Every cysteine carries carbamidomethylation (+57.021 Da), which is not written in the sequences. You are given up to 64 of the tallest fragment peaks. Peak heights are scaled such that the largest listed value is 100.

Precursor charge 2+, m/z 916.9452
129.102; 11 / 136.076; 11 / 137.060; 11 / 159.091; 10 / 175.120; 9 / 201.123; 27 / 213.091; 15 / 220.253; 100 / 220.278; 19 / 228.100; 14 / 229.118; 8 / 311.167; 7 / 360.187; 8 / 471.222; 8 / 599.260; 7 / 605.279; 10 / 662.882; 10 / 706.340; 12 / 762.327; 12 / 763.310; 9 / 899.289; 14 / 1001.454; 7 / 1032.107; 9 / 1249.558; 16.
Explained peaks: y6 = 605.279; y7 = 706.340; y10 = 1001.454; y12 = 1249.558; b2 = 229.118; b4 = 471.222; y1-H2O = 129.102; a2 = 201.123
Peptide call: DLNQLTFSAHTGGDTQK
Reliability: fairly confident
Also possible: nothing close
Mods: none
Monoisotopic mass: 1831.8701 Da
Bond coverage: 6 of 16
Precursor neutral mass: 1831.876 Da
Order not shown by the fragments: D1-L2, N3-Q4, T6-F7, S8-H10, G12-K17

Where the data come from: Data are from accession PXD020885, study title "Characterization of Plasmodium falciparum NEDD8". The sample is from Saccharomyces cerevisiae. Sample conditions: strain: BY4741; material: anti-HA immunoprecipitate of cell lysate; genotype: wild type; treatment: anti-HA immunoprecipitation; medium: YPD; extract: in-gel tryptic digest. Proteolysis was carried out with trypsin. Peptides were fragmented with HCD and the spectra were recorded on Q Exactive HF.